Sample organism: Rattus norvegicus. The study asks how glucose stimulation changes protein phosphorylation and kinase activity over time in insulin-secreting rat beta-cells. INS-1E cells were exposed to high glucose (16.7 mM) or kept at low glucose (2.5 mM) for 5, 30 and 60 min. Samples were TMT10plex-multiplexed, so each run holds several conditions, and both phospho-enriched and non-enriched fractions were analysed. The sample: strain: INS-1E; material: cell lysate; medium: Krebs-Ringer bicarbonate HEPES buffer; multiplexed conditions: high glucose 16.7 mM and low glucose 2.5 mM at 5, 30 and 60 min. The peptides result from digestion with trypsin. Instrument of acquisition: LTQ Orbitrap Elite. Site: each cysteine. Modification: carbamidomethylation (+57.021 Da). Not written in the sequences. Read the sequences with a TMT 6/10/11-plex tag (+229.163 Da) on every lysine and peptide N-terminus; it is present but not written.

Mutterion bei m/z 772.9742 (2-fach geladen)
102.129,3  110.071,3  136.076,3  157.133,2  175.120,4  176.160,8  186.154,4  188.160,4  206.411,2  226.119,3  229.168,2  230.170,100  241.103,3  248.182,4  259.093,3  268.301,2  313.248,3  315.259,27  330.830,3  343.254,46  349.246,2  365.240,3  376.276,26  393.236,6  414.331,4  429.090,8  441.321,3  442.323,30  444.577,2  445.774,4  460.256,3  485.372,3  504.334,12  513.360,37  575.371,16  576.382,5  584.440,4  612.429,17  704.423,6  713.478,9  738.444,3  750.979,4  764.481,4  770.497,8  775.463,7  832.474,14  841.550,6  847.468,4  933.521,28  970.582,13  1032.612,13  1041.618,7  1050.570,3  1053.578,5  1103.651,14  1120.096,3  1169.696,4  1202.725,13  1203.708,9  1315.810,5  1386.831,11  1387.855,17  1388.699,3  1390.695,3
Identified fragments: cleaved tag 230.170; a1 315.259; b1 343.254; y1 376.276; a2 414.331; b2 442.323; y2 504.334; b3 513.360; y3 575.371; b4 612.429; b5 713.478; b6 770.497; y6 832.474; y7 933.521; b8 970.582; b9 1041.618
ID: IVAVTGAEAQK
Match confidence: 0.99
PTMs: only the fixed ones; Formula: C63[13C]8H123N15[15N]2O20; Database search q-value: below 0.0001; Neutral mass: 1543.934 Da; Stretches of unproven order: A7-E8